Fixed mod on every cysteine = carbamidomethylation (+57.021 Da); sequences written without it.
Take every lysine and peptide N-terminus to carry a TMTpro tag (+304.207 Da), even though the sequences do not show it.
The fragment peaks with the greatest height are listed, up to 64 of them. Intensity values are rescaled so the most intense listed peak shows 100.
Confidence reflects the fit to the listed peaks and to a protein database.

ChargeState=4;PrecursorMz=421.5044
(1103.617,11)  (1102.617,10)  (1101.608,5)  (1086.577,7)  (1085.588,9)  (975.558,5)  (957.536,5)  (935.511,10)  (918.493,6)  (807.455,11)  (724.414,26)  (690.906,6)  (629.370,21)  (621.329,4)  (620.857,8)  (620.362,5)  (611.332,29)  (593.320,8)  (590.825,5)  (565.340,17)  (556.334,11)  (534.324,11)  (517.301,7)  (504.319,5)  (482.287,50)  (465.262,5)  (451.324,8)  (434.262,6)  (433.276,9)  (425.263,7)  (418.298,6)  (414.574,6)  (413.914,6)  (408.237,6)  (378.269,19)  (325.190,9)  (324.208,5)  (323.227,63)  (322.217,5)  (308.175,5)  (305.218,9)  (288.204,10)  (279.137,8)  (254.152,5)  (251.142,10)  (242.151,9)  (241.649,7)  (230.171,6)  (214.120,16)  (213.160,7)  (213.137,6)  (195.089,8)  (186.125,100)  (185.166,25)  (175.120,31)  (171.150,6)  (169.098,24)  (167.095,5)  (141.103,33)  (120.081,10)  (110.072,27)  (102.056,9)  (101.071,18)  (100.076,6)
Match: NVVLQTLEGHLR (prob. 0.99)
Monoisotopic mass: 1681.9800 Da | Precursor mass error: +5.0 ppm | Share of listed intensity explained: 32% | Backbone bonds with an ion: 6 of 11 | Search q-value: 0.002 | Organism: Mus musculus | Stretches of unproven order: N1-T6
Annotated peaks: {"175.12": "y(1)", "288.20": "y(2)", "425.26": "y(3)", "213.14": "y(3)++", "482.29": "y(4)", "241.65": "y(4)++", "611.33": "y(5)", "724.41": "y(6)", "408.24": "y(3)-NH3", "465.26": "y(4)-NH3", "593.32": "y(5)-H2O", "807.46": "y(7)-H2O", "935.51": "y(8)-H2O", "308.18": "int(GHL)", "101.07": "imm(Q)", "102.06": "imm(E)", "110.07": "imm(H)", "305.22": "whole tag"}

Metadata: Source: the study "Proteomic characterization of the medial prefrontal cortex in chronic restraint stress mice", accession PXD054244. Sample: Mus musculus. Sample details: material: medial prefrontal cortex. Enzyme: trypsin. The spectra were recorded on Orbitrap Fusion Lumos.